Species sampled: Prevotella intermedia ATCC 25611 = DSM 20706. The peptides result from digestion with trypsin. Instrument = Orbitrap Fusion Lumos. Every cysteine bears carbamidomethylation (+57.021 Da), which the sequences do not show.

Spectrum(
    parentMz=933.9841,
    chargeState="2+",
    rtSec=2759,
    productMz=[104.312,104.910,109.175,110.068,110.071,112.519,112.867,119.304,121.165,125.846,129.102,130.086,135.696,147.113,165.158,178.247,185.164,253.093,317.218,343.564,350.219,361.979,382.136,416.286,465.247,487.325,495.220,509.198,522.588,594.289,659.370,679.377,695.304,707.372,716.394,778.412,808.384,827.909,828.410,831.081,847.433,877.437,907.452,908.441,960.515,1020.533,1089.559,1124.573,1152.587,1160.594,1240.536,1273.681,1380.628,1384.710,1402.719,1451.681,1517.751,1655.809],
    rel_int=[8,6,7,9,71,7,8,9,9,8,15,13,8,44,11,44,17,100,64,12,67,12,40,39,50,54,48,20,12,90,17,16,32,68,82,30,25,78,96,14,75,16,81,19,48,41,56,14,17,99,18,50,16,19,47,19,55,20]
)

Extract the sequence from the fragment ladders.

Precursor: m/z 933.9841; charge: 2+; neutral mass: 1865.954 Da.

The y series is read from the C-terminus and starts from water plus a proton (19.018):
y1 147.113: +128.095 = K
y3 317.218: +170.105 = a gap that fits A + V, or G + L/I (order open)
y4 416.286: +99.068 = V
y5 487.325: +71.039 = A
y7 659.370: +172.045 = a gap that fits D + G (order open)
y8 716.394: +57.024 = G
y9 847.433: +131.039 = M
y10 960.515: +113.082 = L/I
y11 1089.559: +129.044 = E
y12 1160.594: +71.035 = A
y13 1273.681: +113.087 = L/I
y14 1402.719: +129.038 = E
y15 1517.751: +115.032 = D
Last y ion to MH+: 349.21 = an unresolved gap

In the b series, reading runs from the N-terminus and begins at a proton (1.007):
b(n) 350.219: +349.212 = an unresolved gap
b(n) 465.247: +115.028 = D
b(n) 594.289: +129.042 = E
b(n) 707.372: +113.083 = L/I
b(n) 778.412: +71.040 = A
b(n) 907.452: +129.040 = E
b(n) 1020.533: +113.081 = L/I
b(n) 1451.681: +431.148 = an unresolved gap

Reading, N- to C-terminus: <gap 349.212>DELAELMG<gap 172.045>AV<gap 170.105>K (unresolved stretches are given as masses). Each L may be isoleucine.

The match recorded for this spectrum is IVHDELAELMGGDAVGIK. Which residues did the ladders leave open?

- IVH: calculated 349.211, observed 349.212
- GD: calculated 172.048, observed 172.045
- GI: calculated 170.106, observed 170.105
Whole peptide: calculated 1865.956 Da, measured 1865.954.

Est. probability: 99%
Explained peaks: 110.07 imm H, 129.10 y(1)-H2O+, 130.09 y(1)-NH3+, 147.11 y(1)+, 185.16 a(2)+, 253.09 int HD, 317.22 y(3)+, 350.22 b(3)+, 382.14 int HDE, 416.29 y(4)+, 465.25 b(4)+, 487.33 y(5)+, 495.22 int HDEL, 594.29 b(5)+, 659.37 y(7)+, 679.38 a(6)+, 707.37 b(6)+, 716.39 y(8)+, 778.41 b(7)+, 827.91 y(16)++, 828.41 y(16)++ M+1, 847.43 y(9)+, 877.44 y(17)++, 907.45 b(8)+, 960.52 y(10)+, 1020.53 b(9)+, 1089.56 y(11)+, 1160.59 y(12)+, 1273.68 y(13)+, 1384.71 y(14)-H2O+, 1402.72 y(14)+, 1451.68 b(14)+, 1517.75 y(15)+